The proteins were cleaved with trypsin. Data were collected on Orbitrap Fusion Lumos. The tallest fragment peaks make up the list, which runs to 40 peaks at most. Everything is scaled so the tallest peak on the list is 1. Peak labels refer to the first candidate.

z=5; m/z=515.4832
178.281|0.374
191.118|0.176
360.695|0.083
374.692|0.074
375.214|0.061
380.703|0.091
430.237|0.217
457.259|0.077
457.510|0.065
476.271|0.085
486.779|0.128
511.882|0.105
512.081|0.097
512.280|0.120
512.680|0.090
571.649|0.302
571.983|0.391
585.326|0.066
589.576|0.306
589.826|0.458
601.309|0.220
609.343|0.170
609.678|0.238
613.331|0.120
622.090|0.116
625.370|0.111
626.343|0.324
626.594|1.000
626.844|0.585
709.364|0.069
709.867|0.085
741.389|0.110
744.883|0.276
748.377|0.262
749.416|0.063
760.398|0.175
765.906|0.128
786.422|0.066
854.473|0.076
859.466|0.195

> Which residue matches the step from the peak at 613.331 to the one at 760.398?
The residue mass of phenylalanine (F) is 147.068, which matches the gap of 147.067.

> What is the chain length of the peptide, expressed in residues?
Residue count: 21.

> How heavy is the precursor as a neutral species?
The value is 2572.380 Da, the product of (m/z − 1.00728) and 5.

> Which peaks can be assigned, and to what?
476.271 -> y4; 613.331 -> y5 +H; 760.398 -> y6 +F; 380.703 -> y6(2+); 859.466 -> y7 +V; 430.237 -> y7(2+); 486.779 -> y8(2+) +I; 571.649 -> y14(3+); 609.343 -> y15(3+) +I; 375.214 -> b3 +AFR; 601.309 -> b5 +PE; 748.377 -> b6 +F; 374.692 -> b6(2+); 744.883 -> b12(2+); 191.118 -> a2; 511.882 -> precursor-18(5+); 512.081 -> precursor-17(5+); 512.280 -> precursor-17(5+) isotope; 571.983 -> y14(3+) isotope; 609.678 -> y15(3+) isotope

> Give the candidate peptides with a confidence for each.
AFRPEFINRIDEIIVFHSLEK, very high